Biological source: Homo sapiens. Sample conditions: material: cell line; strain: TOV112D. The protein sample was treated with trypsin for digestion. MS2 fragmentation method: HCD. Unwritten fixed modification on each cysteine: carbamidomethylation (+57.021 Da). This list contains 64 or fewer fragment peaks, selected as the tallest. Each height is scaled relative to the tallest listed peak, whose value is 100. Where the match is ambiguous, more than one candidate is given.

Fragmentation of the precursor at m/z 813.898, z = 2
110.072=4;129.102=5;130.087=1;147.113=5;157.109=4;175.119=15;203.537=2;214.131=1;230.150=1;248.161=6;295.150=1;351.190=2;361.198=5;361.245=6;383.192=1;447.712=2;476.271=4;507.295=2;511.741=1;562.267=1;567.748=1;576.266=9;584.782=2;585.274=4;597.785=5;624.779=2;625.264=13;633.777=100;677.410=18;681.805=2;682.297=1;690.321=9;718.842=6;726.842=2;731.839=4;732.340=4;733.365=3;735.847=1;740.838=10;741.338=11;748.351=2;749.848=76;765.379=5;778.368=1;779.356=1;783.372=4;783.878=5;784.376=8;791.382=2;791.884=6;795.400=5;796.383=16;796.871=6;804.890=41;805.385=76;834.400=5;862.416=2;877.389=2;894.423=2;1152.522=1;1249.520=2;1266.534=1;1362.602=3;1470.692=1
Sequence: RGHREEEQEDLTK [99%]
Mods: none | Molecular formula: C65H107N23O26 | Explained intensity: 63% | Source protein: SWI/SNF complex subunit SMARCC2 (SMARCC2, Q8TAQ2) | Residues the ladder does not order: none
Peak identities:
- 110.07: immonium H
- 129.10: y1-H2O
- 130.09: y1-NH3
- 147.11: y1
- 214.13: b2
- 230.15: y2-H2O
- 248.16: y2
- 351.19: b3
- 361.25: y3
- 383.19: b6^2
- 447.71: b7^2
- 476.27: y4
- 507.30: b4
- 511.74: b8^2
- 567.75: b9-NH3^2
- 576.27: b9^2
- 624.78: b10-H2O^2
- 625.26: b10-NH3^2
- 633.78: b10^2
- 681.81: b11-NH3^2
- 690.32: b11^2
- 726.84: y12-H2O^2
- 731.84: b12-H2O^2
- 732.34: b12-NH3^2
- 733.37: y6
- 735.85: y12^2
- 740.84: b12^2
- 741.34: b12^2 isotope
- 748.35: b6-NH3
- 765.38: b6
- 804.89: precursor-H2O^2
- 805.39: precursor-NH3^2
- 862.42: y7
- 877.39: b7-NH3
- 894.42: b7
- 1249.52: b10-NH3
- 1266.53: b10
- 1362.60: b11-NH3
- 1470.69: y12